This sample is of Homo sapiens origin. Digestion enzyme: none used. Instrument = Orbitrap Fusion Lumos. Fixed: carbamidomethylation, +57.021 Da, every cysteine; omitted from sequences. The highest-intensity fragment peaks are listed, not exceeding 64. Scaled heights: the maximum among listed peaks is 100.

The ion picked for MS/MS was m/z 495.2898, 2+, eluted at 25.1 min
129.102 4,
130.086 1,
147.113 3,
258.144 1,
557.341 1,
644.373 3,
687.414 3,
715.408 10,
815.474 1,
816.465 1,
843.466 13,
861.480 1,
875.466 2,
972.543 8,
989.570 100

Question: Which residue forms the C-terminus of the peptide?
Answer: Residue: lysine (K).

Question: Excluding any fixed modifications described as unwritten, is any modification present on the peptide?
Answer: No.

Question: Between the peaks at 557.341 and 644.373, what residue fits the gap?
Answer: A difference of 87.032 is observed; it matches serine (S), residue mass 87.032.

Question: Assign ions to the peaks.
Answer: y_1 +K (147.113); b_5 (557.341); b_6 +S (644.373); b_7 +A (715.408); b_8 +Q (843.466); y_1-H2O (129.102); y_1-NH3 (130.086); y_2-NH3 (258.144); a_7 (687.414); a_8 (815.474); precursor (989.570)

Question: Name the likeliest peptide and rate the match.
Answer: SLRVTSAQK
Probability correct: 99%